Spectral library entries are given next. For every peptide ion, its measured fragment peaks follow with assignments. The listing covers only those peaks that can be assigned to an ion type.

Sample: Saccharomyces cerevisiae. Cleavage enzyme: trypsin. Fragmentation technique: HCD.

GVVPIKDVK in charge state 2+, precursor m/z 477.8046
129.103;1000 "a2"
130.087;261 "y1-NH3"
147.113;456 "y1"
157.098;251 "b2"
228.173;66 "a3"
246.183;315 "y2"
256.167;63 "b3"
350.224;147 "y6++"
357.216;73 "int IKD"
361.210;73 "y3"
454.268;273 "int PIKD"
489.303;94 "y4"
553.336;163 "int PIKDV"
602.398;47 "y5"
699.442;659 "y6"
709.429;66 "b7"
798.514;54 "y7"
Est. probability: 0.99

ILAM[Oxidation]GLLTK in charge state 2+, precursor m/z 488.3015
129.103;730 "y1-H2O"
130.087;199 "y1-NH3"
147.114;392 "y1"
199.182;1000 "a2"
227.176;224 "b2"
248.163;148 "y2"
502.272;123 "b5"
678.394;149 "y6"
685.427;332 "y7-CH4SO"
749.425;400 "y7"
798.512;146 "y8-CH4SO"
862.502;180 "y8"
Est. probability: 0.99

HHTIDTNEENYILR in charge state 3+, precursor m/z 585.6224
102.055;411 "immonium E"
110.072;461 "immonium H"
136.076;1000 "immonium Y"
175.119;508 "y1"
275.126;245 "b2"
288.205;243 "y2"
401.287;188 "y3"
471.247;123 "b4-H2O"
489.263;195 "b4"
564.352;251 "y4"
604.279;182 "b5"
661.372;146 "y5-NH3"
678.403;480 "y5"
687.315;139 "b6-H2O"
807.444;341 "y6"
819.374;178 "b7"
Est. probability: 0.99

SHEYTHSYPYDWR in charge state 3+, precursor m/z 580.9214
102.055;122 "immonium E"
110.072;1000 "immonium H"
112.088;91 "immonium R-NH3"
136.076;821 "immonium Y"
158.094;61 "y1-NH3"
159.092;85 "immonium W"
175.120;395 "y1"
197.104;85 "a2"
225.099;283 "b2"
237.125;117 "int YT-CO"
265.117;76 "int YT"
361.200;650 "y2"
376.153;84 "int PYD"
378.163;90 "b6++"
412.669;98 "b7-H2O++"
476.225;76 "y3"
553.247;67 "y8-H2O++"
600.244;81 "b5-H2O"
639.290;71 "y4"
736.344;353 "y5"
986.444;130 "y7"
Est. probability: 0.99